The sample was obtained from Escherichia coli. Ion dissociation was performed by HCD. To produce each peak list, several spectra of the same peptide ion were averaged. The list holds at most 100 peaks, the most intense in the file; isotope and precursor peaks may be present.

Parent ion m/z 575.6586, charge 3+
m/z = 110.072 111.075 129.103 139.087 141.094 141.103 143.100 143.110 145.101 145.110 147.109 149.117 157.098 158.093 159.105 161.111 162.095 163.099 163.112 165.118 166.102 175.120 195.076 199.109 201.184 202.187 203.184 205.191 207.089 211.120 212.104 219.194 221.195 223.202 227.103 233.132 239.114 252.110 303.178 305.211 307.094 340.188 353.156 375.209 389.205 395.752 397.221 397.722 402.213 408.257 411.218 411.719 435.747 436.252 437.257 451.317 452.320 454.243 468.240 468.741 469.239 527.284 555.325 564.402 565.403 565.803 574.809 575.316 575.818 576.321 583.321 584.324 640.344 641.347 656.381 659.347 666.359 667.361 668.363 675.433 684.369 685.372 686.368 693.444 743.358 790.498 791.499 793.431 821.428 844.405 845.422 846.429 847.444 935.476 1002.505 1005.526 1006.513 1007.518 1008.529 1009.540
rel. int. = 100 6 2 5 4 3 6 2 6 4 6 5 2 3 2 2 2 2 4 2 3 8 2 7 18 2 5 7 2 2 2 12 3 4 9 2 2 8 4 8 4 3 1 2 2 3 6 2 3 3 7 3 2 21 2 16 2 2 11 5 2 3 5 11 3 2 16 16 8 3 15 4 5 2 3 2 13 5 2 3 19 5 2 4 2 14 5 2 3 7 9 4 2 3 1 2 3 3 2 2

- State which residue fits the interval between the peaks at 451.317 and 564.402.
  The difference is 113.085, which corresponds to leucine or isoleucine (L/I), residue mass 113.084.

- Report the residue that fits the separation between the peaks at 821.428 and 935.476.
  The step is 114.048; asparagine (N) has residue mass 114.043 and matches it.

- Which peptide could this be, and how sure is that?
  [iTRAQ8plex]-MFTHNPELK[iTRAQ8plex]
Estimated confidence: 99%

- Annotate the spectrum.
  451.317 -> y1, 564.402 -> y2, 693.444 -> y3, 790.498 -> y4, 395.752 -> y4 2+, 436.252 -> b1, 583.321 -> b2, 684.369 -> b3, 821.428 -> b4, 411.218 -> b4 2+, 935.476 -> b5, 468.240 -> b5 2+, 675.433 -> y3-H2O, 666.359 -> b3-H2O, 402.213 -> b4-H2O 2+, 408.257 -> a1, 555.325 -> a2, 656.381 -> a3, 793.431 -> a4, 199.109 -> internal PE-CO, 211.120 -> internal TH-CO, 212.104 -> internal NP, 227.103 -> internal PE, 239.114 -> internal TH, 252.110 -> internal HN, 340.188 -> internal PEL, 353.156 -> internal THN, 110.072 -> immonium H, 305.211 -> whole tag, 111.075 -> immonium H isotope, 411.719 -> b4 2+ isotope, 437.257 -> b1 isotope, 452.320 -> y1 isotope, 468.741 -> b5 2+ isotope, 469.239 -> b5 2+ 2nd isotope, 565.403 -> y2 isotope, 584.324 -> b2 isotope, 667.361 -> b3-H2O isotope, 668.363 -> b3-H2O 2nd isotope, 685.372 -> b3 isotope, 686.368 -> b3 2nd isotope, 791.499 -> y4 isotope

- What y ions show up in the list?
  y1, y2, y3 and y4.

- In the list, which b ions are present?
  b1, b2, b3, b4 and b5.

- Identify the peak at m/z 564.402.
  Ion y2 is the peak at m/z 564.402: the last 2 residues (LK), charge 1+.